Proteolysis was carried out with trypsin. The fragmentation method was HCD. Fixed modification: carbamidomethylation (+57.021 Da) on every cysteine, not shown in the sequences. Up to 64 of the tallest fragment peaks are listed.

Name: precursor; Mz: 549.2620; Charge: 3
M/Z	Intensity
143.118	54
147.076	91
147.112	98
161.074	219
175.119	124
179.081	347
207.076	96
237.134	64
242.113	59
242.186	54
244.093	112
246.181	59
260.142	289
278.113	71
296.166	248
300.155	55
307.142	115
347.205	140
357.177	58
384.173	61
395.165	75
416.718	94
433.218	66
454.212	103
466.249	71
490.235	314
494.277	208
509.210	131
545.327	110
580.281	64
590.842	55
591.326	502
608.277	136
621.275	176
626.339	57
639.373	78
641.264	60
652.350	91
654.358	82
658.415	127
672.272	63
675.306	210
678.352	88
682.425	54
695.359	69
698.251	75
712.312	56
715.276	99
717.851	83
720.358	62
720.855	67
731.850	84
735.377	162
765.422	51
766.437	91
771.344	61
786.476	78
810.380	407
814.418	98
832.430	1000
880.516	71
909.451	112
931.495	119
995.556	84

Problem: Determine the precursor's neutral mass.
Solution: Using (m/z − 1.00728) × 3, the mass is 1644.764 Da.

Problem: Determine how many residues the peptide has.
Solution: It contains 14 residues.

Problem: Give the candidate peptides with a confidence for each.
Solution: (+43.01)-YNEQHVPGSPFTAR 99%

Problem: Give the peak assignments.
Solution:
175.119,y1
179.081,a1
207.076,b1
237.134,int(HV)
242.113,int(PGS)
244.093,int(NE)
296.166,y5++
347.205,y3
395.165,int(EQH)
416.718,y8++
466.249,y9++
494.277,y4
509.210,int(NEQH)
591.326,y5
678.352,y6
698.251,b5-NH3
715.276,b5
720.358,y13++
720.855,y13++ 13C
735.377,y7
814.418,y8-H2O
832.430,y8
931.495,y9

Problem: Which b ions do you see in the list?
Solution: b1 and b5.